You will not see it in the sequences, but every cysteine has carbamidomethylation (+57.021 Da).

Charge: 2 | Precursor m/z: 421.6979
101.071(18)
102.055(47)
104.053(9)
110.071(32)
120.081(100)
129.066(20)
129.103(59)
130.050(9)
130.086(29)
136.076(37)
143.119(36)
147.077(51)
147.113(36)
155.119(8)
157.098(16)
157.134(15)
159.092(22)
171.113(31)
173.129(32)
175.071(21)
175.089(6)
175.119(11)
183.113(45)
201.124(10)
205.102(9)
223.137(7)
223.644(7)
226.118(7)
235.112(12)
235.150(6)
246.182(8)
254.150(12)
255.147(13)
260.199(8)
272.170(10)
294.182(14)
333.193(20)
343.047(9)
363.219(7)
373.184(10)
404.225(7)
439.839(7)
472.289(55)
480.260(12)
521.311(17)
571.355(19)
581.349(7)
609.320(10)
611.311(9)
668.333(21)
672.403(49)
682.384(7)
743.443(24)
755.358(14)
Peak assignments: 147.113 is y1 | 333.193 is y2 | 480.260 is y3 | 611.311 is y4 | 668.333 is y5 | 755.358 is y6 | 175.071 is b2 | 129.103 is y1-H2O | 130.086 is y1-NH3 | 147.077 is a2 | 104.053 is immonium M | 120.081 is immonium F | 159.092 is immonium W
Leading candidate: SSGMFWK
ID confidence: firm, 99%
Modifications: none
Elemental formula: C39H55N9O10S
Share of listed intensity explained: 36%
Backbone bonds with an ion: 6 of 6
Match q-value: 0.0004
Observed mass: 841.381 Da
Order not fixed by the main ion series: none

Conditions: Sample conditions: organism: Plasmodium falciparum; strain: NF54; extract: streptavidin pull-down of biotinylated proteins; method: nanoLC-MS/MS Orbitrap Exploris 480 DDA positive mode. The enzyme used for digestion was trypsin. Precursors were fragmented using HCD.